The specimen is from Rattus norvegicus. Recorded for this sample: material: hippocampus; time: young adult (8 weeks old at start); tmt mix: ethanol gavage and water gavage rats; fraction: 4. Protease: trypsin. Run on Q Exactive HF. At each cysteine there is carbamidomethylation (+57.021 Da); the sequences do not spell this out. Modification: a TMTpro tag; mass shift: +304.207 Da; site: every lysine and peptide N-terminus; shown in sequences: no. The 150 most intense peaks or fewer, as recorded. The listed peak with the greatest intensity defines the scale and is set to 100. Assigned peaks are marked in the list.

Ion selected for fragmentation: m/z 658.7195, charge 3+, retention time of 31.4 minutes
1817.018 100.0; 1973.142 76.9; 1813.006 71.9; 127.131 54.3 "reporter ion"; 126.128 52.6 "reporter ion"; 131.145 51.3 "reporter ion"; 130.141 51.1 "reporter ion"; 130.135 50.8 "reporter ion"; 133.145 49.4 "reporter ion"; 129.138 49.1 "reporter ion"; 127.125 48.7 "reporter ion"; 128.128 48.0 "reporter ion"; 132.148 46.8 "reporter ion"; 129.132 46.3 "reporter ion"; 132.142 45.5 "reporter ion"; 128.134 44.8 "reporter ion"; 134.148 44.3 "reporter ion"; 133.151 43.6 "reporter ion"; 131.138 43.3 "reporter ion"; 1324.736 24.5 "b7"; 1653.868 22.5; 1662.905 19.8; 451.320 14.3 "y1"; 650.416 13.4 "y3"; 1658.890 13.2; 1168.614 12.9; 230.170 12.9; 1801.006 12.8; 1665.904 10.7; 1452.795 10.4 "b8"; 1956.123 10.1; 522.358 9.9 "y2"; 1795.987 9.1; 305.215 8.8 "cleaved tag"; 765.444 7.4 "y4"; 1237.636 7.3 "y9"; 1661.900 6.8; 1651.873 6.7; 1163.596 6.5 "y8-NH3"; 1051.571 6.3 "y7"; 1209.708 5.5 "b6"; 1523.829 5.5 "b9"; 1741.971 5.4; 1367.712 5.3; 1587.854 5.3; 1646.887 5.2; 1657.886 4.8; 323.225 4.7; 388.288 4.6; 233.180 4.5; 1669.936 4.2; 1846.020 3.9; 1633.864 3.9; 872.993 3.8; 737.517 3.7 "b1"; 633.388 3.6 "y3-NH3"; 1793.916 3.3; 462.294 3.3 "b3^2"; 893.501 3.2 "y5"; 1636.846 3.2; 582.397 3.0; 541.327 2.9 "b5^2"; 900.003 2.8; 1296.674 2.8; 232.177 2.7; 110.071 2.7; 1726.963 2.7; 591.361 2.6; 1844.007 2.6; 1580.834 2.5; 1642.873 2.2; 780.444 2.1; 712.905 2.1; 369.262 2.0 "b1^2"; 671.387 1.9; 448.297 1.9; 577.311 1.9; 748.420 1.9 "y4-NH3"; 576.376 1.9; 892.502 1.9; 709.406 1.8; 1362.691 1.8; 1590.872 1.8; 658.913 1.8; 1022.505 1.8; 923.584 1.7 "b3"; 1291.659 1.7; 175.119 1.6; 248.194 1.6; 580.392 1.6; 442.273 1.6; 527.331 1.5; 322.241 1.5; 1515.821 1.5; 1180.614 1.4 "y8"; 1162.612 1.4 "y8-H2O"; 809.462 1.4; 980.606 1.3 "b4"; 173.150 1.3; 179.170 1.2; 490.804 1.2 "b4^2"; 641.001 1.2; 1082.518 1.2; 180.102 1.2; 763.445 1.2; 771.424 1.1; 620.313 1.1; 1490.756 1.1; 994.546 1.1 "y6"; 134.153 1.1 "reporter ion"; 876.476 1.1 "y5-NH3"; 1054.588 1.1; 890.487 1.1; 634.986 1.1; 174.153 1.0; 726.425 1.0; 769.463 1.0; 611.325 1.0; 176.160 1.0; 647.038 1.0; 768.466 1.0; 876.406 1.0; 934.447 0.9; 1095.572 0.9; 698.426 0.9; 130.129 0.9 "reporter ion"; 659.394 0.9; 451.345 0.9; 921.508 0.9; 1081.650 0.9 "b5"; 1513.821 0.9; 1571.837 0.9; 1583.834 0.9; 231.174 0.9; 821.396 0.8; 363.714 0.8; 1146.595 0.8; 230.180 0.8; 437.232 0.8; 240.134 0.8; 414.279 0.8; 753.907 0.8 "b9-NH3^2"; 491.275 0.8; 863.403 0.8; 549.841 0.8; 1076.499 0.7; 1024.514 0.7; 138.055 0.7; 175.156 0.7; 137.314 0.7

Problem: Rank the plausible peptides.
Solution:
#1 KGEGTQN(+0.98)QAK [confident]

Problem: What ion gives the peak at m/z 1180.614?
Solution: The signal at m/z 1180.614 corresponds to y8, namely the last 8 residues (EGTQNQAK), charge 1+.

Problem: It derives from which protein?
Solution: Ribosome-binding protein 1 (Rrbp1, F1M853), residues 260 to 269.

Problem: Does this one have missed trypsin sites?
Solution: 1 missed, following K1.

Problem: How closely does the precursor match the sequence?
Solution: Against the calculated m/z of 658.7194, the error is +0.2 ppm.